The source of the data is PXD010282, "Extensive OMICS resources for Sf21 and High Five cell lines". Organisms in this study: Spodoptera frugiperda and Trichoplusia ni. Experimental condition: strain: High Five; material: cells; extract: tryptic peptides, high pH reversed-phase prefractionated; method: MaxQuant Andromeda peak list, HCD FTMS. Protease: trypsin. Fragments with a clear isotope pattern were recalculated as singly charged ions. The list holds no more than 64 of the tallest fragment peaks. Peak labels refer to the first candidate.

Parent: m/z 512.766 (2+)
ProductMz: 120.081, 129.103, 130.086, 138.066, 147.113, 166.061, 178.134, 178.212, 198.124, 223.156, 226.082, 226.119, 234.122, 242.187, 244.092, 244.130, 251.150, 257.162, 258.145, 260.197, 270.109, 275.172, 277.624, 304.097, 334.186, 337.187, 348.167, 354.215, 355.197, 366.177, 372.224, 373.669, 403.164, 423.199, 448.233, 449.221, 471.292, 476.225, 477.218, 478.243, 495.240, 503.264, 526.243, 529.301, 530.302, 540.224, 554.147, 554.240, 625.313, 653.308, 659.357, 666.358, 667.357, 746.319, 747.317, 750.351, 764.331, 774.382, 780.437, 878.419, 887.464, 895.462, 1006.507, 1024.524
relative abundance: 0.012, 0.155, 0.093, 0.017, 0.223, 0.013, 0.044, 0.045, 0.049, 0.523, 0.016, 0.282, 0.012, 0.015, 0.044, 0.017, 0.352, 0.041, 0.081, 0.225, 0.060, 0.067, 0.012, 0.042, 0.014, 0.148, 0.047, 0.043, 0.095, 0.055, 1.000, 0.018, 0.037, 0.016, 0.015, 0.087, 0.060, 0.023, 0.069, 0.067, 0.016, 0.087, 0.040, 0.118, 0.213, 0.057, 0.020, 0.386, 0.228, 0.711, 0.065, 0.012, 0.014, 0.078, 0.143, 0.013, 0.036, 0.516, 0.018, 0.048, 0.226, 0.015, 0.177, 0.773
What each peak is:
y1 +K 147.113
y2 +Q 275.172
y3 +P 372.224
y4 +V 471.292
y6 +GM 659.357
y7 +D 774.382
y8 +I 887.464
b2 +HI 251.150
b3 +D 366.177
b4 +G 423.199
b5 +M 554.240
b5^2 277.624
b6 +V 653.308
b8 +PQ 878.419
y1-H2O 129.103
y1-NH3 130.086
y2-H2O 257.162
y2-NH3 258.145
y3-H2O 354.215
y3-NH3 355.197
b3-H2O 348.167
a2 223.156
a5 526.243
a6 625.313
precursor 1024.524
internal-PQ-CO 198.124
internal-PQ 226.119
internal-DGM 304.097
internal-DGMV 403.164
Interpretation: HIDGMVPQK (99%)
Formula: C44H73N13O13S; Explained intensity: 76%; Bonds covered: 8 of 8; Observed mass: 1023.517 Da